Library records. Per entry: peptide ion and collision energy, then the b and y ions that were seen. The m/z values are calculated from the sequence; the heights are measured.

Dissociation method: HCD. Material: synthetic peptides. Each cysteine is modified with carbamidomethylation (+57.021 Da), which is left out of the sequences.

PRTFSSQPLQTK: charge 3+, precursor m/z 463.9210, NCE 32
147.113:10 (y1)
248.160:10 (y2)
251.642:2 (b4^2)
254.161:8 (b2)
293.682:25 (y5^2)
295.158:8 (b5^2)
338.674:3 (b6^2)
355.209:6 (b3)
376.219:12 (y3)
402.704:3 (b7^2)
451.230:1 (b8^2)
489.303:16 (y4)
502.277:19 (b4)
586.356:100 (y5)
589.309:24 (b5)
676.341:22 (b6)
801.446:2 (y7)
804.400:13 (b7)

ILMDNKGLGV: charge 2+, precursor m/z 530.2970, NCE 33
118.086:6 (y1)
175.108:13 (y2)
227.175:58 (b2)
417.213:4 (y8^2)
473.308:17 (y5)
473.755:2 (y9^2)
587.351:26 (y6)
702.378:42 (y7)
772.402:12 (b7)
833.419:100 (y8)
885.486:3 (b8)
942.508:1 (b9)
946.503:23 (y9)

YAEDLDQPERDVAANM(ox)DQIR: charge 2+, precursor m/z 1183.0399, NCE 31
175.119:28 (y1)
235.108:5 (b2)
288.203:5 (y2)
416.262:100 (y3)
479.177:11 (b4)
531.289:7 (y4)
592.261:4 (b5)
652.822:12 (y11^2)
707.288:7 (b6)
765.870:9 (y13^2)
829.899:100 (y14^2)
835.347:9 (b7)
863.404:5 (y7)
887.413:7 (y15^2)
943.955:42 (y16^2)
1001.468:12 (y17^2)
1033.510:12 (y9)
1065.990:4 (y18^2)
1148.536:5 (y10)
1332.570:25 (b11)
1431.639:7 (b12)
1573.713:5 (b14)
1687.756:4 (b15)
1949.818:9 (b17)

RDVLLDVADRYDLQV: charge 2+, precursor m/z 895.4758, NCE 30
597.293:50 (y10^2)
712.399:50 (b6)
716.365:100 (b12^2)
793.420:25 (y6)
836.936:25 (b14^2)
997.531:25 (b9)
1078.553:38 (y9)

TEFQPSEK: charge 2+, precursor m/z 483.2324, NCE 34
147.113:4 (y1)
231.098:38 (b2)
276.155:2 (y2)
363.187:9 (y3)
378.166:3 (b3)
460.240:100 (y4)
588.299:4 (y5)
735.367:38 (y6)
864.410:6 (y7)

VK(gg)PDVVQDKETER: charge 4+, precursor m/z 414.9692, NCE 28
171.610:4 (b2^2)
175.119:9 (y1)
304.162:4 (y2)
331.677:7 (y5^2)
335.505:3 (y8^3)
342.214:14 (b2)
389.190:7 (y6^2)
405.209:13 (y3)
439.221:100 (y11^3)
453.220:22 (y7^2)
502.754:47 (y8^2)
519.934:6 (y12^3)
534.252:20 (y4)
552.288:29 (y9^2)
554.293:15 (b4)
609.802:45 (y10^2)
653.362:20 (b5)
658.328:45 (y11^2)
662.347:14 (y5)
777.374:18 (y6)
905.432:13 (y7)
1004.501:5 (y8)
1103.569:1 (y9)
1218.596:2 (y10)

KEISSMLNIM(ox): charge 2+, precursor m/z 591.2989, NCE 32
166.053:100 (y1)
258.145:4 (b2)
279.137:42 (y2)
371.229:12 (b3)
393.180:6 (y3)
395.212:2 (b7^2)
458.261:5 (b4)
506.264:4 (y4)
508.776:1 (b9^2)
545.293:6 (b5)
676.333:24 (b6)
789.417:23 (b7)
903.460:47 (b8)
1016.544:20 (b9)

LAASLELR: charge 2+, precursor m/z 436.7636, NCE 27
175.119:3 (y1)
185.128:40 (b2)
256.166:5 (b3)
288.203:8 (y2)
343.198:1 (b4)
344.703:2 (y6^2)
417.246:8 (y3)
530.330:12 (y4)
617.362:30 (y5)
688.399:100 (y6)
759.436:41 (y7)

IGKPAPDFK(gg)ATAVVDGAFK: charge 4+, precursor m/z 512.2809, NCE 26
147.113:9 (y1)
171.113:7 (b2)
282.679:4 (b6^2)
294.181:10 (y2)
299.208:9 (b3)
318.671:18 (y6^2)
340.192:9 (b7^2)
368.205:7 (y7^2)
413.727:5 (b8^2)
414.228:6 (b11^3)
422.240:34 (y4)
437.907:6 (b12^3)
467.298:15 (b5)
470.930:9 (b13^3)
537.267:96 (y5)
570.314:5 (b10^2)
583.305:7 (y16^3)
610.835:5 (y11^2)
620.838:8 (b11^2)
626.004:5 (y17^3)
636.335:100 (y6)
645.011:24 (y18^3)
656.356:52 (b12^2)
679.377:8 (b7)
684.370:7 (y12^2)
705.891:52 (b13^2)
735.404:26 (y7)
755.425:4 (b14^2)
806.441:16 (y8)
874.454:11 (y16^2)
907.488:7 (y9)
978.525:7 (y10)